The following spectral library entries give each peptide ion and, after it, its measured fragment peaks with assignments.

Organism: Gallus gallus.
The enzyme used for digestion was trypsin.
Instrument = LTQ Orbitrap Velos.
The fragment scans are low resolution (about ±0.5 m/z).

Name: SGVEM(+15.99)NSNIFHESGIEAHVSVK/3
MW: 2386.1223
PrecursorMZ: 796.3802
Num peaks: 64
514.01 14
570.37 15
622.58 15
640.52 28 y6
646.96 33 y12(2+)
647.80 13
676.27 19
682.64 23
688.04 23
688.78 12
703.82 31
709.92 100
715.32 25
715.96 18
720.61 37 y13(2+)
721.64 17
722.51 15
724.78 12 b13(2+)
730.58 17
734.14 15
735.23 18
736.23 14
737.26 30
739.22 12
741.86 16
742.69 45
743.37 27
744.37 39
748.93 29
750.71 14
752.26 21
755.53 13
759.82 14
760.73 25
761.54 60
763.85 43
765.90 16
767.02 16
767.74 18
769.48 67 y7
770.27 14
834.33 13
846.51 15
877.76 40 y16(2+)
925.61 15
926.66 20
934.56 67 y17(2+)
935.24 70
939.75 15
940.83 13
976.54 36
993.63 21
999.59 31
1000.86 18
1008.16 30 y18(2+)
1009.10 86
1027.91 12 b19(2+)
1028.64 12
1033.30 17
1041.26 17
1063.65 22
1064.68 21
1072.66 59 y19(2+)
1073.63 57
Chance of being right: 99%

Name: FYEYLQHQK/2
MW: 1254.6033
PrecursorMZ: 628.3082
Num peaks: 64
257.18 6
258.12 12 y2-NH3
266.12 9
275.13 12 y2
283.08 100 a2
284.08 14
293.05 8 b2-H2O
311.15 41 b2
312.27 6
377.21 8
394.25 6 y3-H2O
395.35 5
408.78 5
412.23 35 y3 or a3
413.28 8
440.20 28 b3
441.38 6 b3+i
456.22 9
464.34 34
465.04 6
473.29 20 y7(2+)
473.96 6
522.40 17 y4-H2O
523.37 24 y4-NH3
525.24 5
537.14 5
540.32 34 y4
541.39 8 y4+i
546.23 6
550.95 6
553.40 6
555.04 58 y8(2+)
556.18 5
575.47 13
592.49 8
593.39 14
594.18 5
601.49 6
602.81 6
653.51 50 y5
654.67 14 y5+i
670.59 6
671.43 10
688.47 5 a5
716.48 10 b5
717.45 5 b5+i
728.06 6
777.92 8
798.64 5 y6-H2O
799.52 14 y6-NH3
800.82 7
812.19 44
816.57 100 y6
817.55 41 y6+i
844.57 6 b6
927.65 14 y7-H2O
928.68 19 y7-NH3
945.65 92 y7
946.66 40 y7+i
981.62 18 b7
982.60 10 b7+i
1109.70 13 b8
1110.70 7 b8+i
1127.75 5
Chance of being right: 99%

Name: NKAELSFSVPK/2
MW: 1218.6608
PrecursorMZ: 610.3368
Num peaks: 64
209.12 14
210.11 3
221.16 4
225.01 4
226.03 20
226.99 5
243.06 15
244.10 35 y2
245.20 3
269.18 4
279.20 8
284.95 17
296.23 8 b3-H2O
297.09 6
299.20 6
314.28 11 b3
343.27 4 y3
355.08 100
380.18 4
415.20 5
425.20 5 b4-H2O
430.22 6
443.21 12 b4
450.54 3
496.24 3
520.68 4
528.32 4
529.22 3
532.29 4
535.37 3
538.04 5
539.28 8 b5-NH3
553.63 21 y10(2+)
556.39 12 b5
557.31 7
558.59 26
564.32 4
570.39 5
573.03 3
575.09 9
577.34 14 y5
578.44 9
579.57 7
582.38 6
583.53 5
584.63 16
643.44 3 b6
645.46 4
664.46 30 y6
665.41 11 y6+i
777.54 34 y7
778.53 11 y7+i
790.64 4 b7
877.53 4 b8
878.67 3
906.62 54 y8
907.56 24 y8+i
941.63 5
958.61 7 b9-H2O
959.53 13 b9-NH3
960.82 4
976.61 31 b9
977.63 100 y9
978.62 45 y9+i
Chance of being right: 99%

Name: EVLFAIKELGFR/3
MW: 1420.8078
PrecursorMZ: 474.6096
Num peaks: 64
157.21 3
175.25 4 y1
211.20 3 b2-H2O
246.58 5
258.17 4
296.32 3
313.18 4
322.31 8 y2
324.15 37 b3-H2O
325.14 4
332.08 3
343.21 5
345.14 4
357.35 3
361.01 9
366.67 10 y6-H2O(2+) or y6-NH3(2+)
371.35 7
375.21 83 y6(2+)
375.91 3
378.16 3
379.21 100 y3
380.21 13 y3+i
392.43 12 b7-H2O(2+)
398.62 42 y10(3+)
399.46 4
401.21 5
403.15 4
422.09 3
422.76 4
428.33 5
429.14 7
430.02 3
431.07 3
431.79 53 y7(2+) or y11(3+)
432.41 9
438.03 4
439.09 5
442.35 13
443.24 24
446.21 4
447.21 5
492.25 26 y4
493.42 5 y4+i
499.35 5
508.57 4
513.44 27 b9-H2O(2+)
531.94 8 y9-H2O(2+)
540.92 97 y9(2+)
541.58 11
542.36 32
543.50 6
546.02 3
566.33 3
588.57 3
589.72 5
597.53 46 y10(2+)
621.38 39 y5
622.41 6 y5+i
655.44 27 b6-H2O
656.53 5 b6-H2O+i
749.63 10 y6
783.75 3
912.57 45
913.59 11
Chance of being right: 99%